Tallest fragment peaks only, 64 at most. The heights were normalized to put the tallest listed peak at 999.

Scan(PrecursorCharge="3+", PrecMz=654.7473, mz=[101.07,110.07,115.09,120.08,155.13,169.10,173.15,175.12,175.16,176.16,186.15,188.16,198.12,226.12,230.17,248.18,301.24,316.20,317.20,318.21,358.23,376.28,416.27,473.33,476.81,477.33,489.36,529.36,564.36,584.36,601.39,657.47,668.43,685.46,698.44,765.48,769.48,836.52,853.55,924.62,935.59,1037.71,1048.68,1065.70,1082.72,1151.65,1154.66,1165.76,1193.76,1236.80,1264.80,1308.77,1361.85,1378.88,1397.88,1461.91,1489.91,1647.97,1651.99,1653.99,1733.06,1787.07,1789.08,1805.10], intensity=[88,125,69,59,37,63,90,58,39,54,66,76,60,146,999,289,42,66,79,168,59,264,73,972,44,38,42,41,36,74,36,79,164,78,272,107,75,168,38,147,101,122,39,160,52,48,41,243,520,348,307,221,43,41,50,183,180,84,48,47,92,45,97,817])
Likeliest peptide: [TMT6plex]-SVLRPAVLQAPQPK[TMT6plex] (0.99)
Formula: C84[13C]8H158N22[15N]2O22 | Error: +0.5 ppm | Intensity explained: 65% | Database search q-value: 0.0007 | Protein: Ran-binding protein 3 (RANBP3, Q9H6Z4) | Position in protein: 170-183 | Protein's organism: Homo sapiens | Observed mass: 1961.220 Da
Peak assignments: 101.07: immonium Q; 169.10: internal PA; 198.12: internal PQ-CO; 226.12: internal PQ; 230.17: cleaved tag; 317.20: b(1); 376.28: y(1); 416.27: b(2); 473.33: y(2); 476.81: b(7)^2; 529.36: b(3); 584.36: y(3)-NH3; 601.39: y(3); 668.43: b(4)-NH3; 685.46: b(4); 698.44: y(4); 765.48: b(5)-NH3; 769.48: y(5); 836.52: b(6)-NH3; 853.55: b(6); 935.59: b(7)-NH3; 1037.71: a(8); 1048.68: b(8)-NH3; 1065.70: b(8); 1165.76: a(9); 1193.76: b(9); 1236.80: a(10); 1264.80: b(10); 1361.85: b(11); 1461.91: a(12); 1489.91: b(12)

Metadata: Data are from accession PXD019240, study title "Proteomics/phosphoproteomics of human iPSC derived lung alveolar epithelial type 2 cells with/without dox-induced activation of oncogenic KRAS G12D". Species sampled: Homo sapiens. Sample details: strain: iPSC line with NKX2-1 GFP and SFTPC tdTomato reporters; material: iPSC-derived alveolar epithelial type 2 cells; genotype: doxycycline-inducible KRAS G12D in AAVS1; extract: whole proteome; tmt mix: doxycycline vs vehicle. Proteins were digested with trypsin. Acquisition was done on Q Exactive HF-X. Charge deconvolution was applied to those fragments whose charge was readable.